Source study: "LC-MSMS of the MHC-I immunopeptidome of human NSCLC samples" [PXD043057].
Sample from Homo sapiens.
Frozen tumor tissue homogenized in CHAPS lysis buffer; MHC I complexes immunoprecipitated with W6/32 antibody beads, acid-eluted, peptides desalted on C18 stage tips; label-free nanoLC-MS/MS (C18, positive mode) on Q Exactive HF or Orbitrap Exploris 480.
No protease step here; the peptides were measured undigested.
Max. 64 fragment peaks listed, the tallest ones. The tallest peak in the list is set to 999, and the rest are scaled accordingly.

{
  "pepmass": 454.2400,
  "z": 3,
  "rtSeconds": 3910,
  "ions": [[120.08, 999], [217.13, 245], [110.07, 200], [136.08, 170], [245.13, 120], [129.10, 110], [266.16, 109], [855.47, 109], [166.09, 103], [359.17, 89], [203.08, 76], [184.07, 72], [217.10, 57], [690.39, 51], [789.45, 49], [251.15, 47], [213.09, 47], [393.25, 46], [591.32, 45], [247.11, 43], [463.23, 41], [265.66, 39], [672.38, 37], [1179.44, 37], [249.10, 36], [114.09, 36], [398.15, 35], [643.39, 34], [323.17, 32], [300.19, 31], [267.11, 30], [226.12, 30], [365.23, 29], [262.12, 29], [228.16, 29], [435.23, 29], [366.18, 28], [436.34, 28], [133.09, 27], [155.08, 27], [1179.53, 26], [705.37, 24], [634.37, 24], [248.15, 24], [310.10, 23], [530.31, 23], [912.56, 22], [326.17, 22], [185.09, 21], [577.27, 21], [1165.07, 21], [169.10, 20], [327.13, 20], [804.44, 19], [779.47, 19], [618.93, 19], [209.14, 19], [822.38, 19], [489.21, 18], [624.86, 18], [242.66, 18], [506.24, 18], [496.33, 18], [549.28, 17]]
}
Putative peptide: FPFNPDLHKVF, firm, 99%
Formula: C68H93N15O15
Error: +0.5 ppm
Explained intensity: 65%
Bonds covered: 6 of 10
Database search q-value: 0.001
Protein: E3 ubiquitin-protein ligase RNF213 (RNF213, Q63HN8)
Location: 391-401
Protein's organism: Homo sapiens
Neutral mass: 1359.698 Da
Order not shown by the fragments: F1-P2, F3-N4, P5-D6, K9-V10
Peak labels: 110.07 (Imm-H) | 120.08 (Imm-F) | 166.09 (y1) | 185.09 (PD-CO internal) | 213.09 (PD internal) | 217.13 (a2) | 245.13 (b2) | 251.15 (LH internal) | 262.12 (FN internal) | 265.66 (y4^2) | 266.16 (HK internal) | 326.17 (PDL internal) | 327.13 (NPD internal) | 359.17 (PFN internal) | 365.23 (HKV internal) | 366.18 (DLH internal) | 393.25 (y3) | 463.23 (PDLH internal) | 489.21 (b4-NH3) | 506.24 (b4) | 530.31 (y4) | 591.32 (PDLHK internal) | 643.39 (y5) | 690.39 (PDLHKV internal) | 855.47 (y7)